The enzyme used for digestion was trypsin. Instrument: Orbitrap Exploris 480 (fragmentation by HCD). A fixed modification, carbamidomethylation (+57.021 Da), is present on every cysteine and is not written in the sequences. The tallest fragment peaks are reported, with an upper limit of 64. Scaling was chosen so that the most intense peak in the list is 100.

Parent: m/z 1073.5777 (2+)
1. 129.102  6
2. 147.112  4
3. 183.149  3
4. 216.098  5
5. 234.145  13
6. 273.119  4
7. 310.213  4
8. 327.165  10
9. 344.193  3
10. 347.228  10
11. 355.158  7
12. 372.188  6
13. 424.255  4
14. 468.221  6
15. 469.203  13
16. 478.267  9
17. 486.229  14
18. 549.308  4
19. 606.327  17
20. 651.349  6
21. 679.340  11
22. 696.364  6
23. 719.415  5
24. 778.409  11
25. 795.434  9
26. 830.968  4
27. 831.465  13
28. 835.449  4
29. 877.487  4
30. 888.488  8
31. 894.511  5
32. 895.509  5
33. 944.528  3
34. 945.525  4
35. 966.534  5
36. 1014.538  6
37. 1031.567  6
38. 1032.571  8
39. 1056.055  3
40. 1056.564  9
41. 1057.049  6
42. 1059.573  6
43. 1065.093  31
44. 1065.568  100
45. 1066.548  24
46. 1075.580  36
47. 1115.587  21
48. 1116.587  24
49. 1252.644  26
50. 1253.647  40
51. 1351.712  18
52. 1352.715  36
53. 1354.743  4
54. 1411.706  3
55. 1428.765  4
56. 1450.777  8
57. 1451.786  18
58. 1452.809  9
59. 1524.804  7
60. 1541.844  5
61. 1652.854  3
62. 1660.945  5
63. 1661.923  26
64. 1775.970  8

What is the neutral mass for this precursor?
A neutral mass of 2145.141 Da follows from (m/z − 1.00728) × 2.

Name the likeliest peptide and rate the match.
QSGVNPIVVHGGGPQIGAMLSK (confident, 99%)

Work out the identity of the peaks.
1253.647: y(13) iso1, 1252.644: y(13), 1116.587: y(12) iso1, 1115.587: y(12), 1351.712: y(14), 606.327: y(6), 486.229: b(5), 469.203: b(5)-NH3, 234.145: y(2), 679.340: b(7)-NH3, 778.409: b(8)-NH3, 347.228: y(3), 478.267: y(4), 795.434: b(8), 1450.777: y(15), 1032.571: b(10) iso1, 355.158: b(4)-NH3, 696.364: b(7), 1031.567: b(10), 129.102: y(1)-H2O, 1014.538: b(10)-NH3, 372.188: b(4), 468.221: b(5)-H2O, 1660.945: y(17), 216.098: b(2), 895.509: b(9) iso1, 719.415: y(7), 894.511: b(9), 877.487: b(9)-NH3, 310.213: PIV internal, 830.968: y(17)²⁺, 424.255: VNPI internal, 273.119: b(3), 147.112: y(1), 945.525: y(9) iso1, 549.308: y(5), 944.528: y(9), 344.193: a(4)

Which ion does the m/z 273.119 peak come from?
Peak m/z 273.119 -> b(3): the first 3 residues (QSG), charge 1+.

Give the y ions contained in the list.
y1, y2, y3, y4, y5, y6, y7, y9, y12, y13, y14, y15 and y17.

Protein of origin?
Acetylglutamate kinase (argB, Q1MM66, Rhizobium johnstonii), residues 55 to 76 (other genes whose proteins hold it: 1).

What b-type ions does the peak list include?
b2, b3, b4, b5, b7, b8, b9 and b10.